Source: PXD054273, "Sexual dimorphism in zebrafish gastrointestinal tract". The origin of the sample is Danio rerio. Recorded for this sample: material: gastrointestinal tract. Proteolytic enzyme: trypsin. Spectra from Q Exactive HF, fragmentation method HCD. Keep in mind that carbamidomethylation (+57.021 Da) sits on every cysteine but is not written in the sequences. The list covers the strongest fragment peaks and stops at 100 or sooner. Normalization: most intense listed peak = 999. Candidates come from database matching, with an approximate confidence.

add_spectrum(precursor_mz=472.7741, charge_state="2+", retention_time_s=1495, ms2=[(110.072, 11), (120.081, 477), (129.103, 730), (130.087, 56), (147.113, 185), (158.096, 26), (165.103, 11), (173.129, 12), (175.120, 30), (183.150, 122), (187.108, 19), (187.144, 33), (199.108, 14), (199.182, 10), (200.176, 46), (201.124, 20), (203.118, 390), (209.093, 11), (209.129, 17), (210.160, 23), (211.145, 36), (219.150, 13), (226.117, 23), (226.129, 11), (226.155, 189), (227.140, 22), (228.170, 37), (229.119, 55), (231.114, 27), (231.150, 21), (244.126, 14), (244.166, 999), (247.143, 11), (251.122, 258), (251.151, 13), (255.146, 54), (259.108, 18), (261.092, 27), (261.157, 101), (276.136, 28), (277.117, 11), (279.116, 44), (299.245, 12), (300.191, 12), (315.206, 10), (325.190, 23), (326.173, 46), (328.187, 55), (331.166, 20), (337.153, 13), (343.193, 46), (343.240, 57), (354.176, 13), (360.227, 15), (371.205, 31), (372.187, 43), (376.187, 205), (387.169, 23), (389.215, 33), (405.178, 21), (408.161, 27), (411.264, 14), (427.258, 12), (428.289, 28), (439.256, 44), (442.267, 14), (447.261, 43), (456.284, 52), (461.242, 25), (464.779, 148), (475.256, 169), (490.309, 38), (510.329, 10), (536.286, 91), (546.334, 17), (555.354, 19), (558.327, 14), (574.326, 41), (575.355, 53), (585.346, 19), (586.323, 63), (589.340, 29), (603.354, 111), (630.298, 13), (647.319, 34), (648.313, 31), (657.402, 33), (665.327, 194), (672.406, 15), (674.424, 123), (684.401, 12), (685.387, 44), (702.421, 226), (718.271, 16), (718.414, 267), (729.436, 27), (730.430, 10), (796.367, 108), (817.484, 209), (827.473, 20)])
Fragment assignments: 147.113: y1 | 261.157: y2 | 360.227: y3 | 244.126: b2 | 343.193: b3 | 456.284: b4 | 684.401: b6 | 129.103: y1-H2O | 130.087: y1-NH3 | 226.117: b2-H2O | 325.190: b3-H2O | 326.173: b3-NH3 | 439.256: b4-NH3 | 315.206: a3 | 428.289: a4
Top candidate: KDVLEVNK
P(correct): 0.90
Other candidates: none found
Modified residues: none; Mass error: -0.2 ppm; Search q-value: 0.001; Organism: Danio rerio; Observed mass: 943.534 Da
Probable second peptide in the scan: FMEFQNK, 2+, precursor 472.22. Ions: 279.116: b2 | 389.215: y3 | 408.161: b3 | 536.286: y4 | 665.327: y5 | 796.367: y6